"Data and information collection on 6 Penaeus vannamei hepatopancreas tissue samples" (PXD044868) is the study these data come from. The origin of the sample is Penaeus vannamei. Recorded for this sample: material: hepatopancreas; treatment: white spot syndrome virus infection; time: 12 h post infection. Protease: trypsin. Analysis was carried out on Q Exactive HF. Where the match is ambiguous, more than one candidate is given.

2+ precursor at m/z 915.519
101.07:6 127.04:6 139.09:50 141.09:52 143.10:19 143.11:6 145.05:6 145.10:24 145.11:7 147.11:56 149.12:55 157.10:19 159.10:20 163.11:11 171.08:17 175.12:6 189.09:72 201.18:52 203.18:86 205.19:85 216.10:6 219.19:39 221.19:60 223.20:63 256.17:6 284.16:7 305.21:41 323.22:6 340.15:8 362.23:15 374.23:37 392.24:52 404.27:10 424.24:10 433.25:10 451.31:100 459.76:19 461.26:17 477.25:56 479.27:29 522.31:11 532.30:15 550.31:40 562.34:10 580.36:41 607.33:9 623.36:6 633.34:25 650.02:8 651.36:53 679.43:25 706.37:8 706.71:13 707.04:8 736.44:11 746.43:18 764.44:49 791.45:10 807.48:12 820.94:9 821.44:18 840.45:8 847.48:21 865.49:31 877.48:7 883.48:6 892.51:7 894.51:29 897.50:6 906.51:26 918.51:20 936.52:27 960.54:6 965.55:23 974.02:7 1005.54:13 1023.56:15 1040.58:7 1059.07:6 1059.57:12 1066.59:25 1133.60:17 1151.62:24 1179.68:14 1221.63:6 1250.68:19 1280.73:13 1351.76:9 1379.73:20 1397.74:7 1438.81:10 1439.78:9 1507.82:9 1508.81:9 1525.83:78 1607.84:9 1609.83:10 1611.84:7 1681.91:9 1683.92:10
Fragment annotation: {"451.31": "y1", "580.36": "y2", "679.43": "y3", "807.48": "y4", "894.51": "y5", "965.55": "y6", "1066.59": "y7", "1179.68": "y8", "1280.73": "y9", "1351.76": "y10", "1438.81": "y11", "392.24": "b1", "479.27": "b2", "550.31": "b3", "651.36": "b4", "764.44": "b5", "865.49": "b6", "936.52": "b7", "1023.56": "b8", "1151.62": "b9", "1250.68": "b10", "1379.73": "b11", "562.34": "y2-H2O", "877.48": "y5-NH3", "461.26": "b2-H2O", "532.30": "b3-H2O", "633.34": "b4-H2O", "746.43": "b5-H2O", "847.48": "b6-H2O", "918.51": "b7-H2O", "1005.54": "b8-H2O", "1133.60": "b9-H2O", "522.31": "a3", "623.36": "a4", "906.51": "precursor-H2O++", "101.07": "immonium Q"}
Suggested sequence: (itraq8)-SSATLTASQVEK(itraq8)
Estimated confidence: firm, 99%
Modified residues: an iTRAQ 8-plex tag on the N-terminus and an iTRAQ 8-plex tag on K12 | Bond coverage: 11 of 11 | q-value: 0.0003 | Source protein: Xanthine dehydrogenase (C7M84_013571, A0A3R7NW33) | Protein positions: 143-154 | Organism: Penaeus vannamei | Order not fixed by the main ion series: none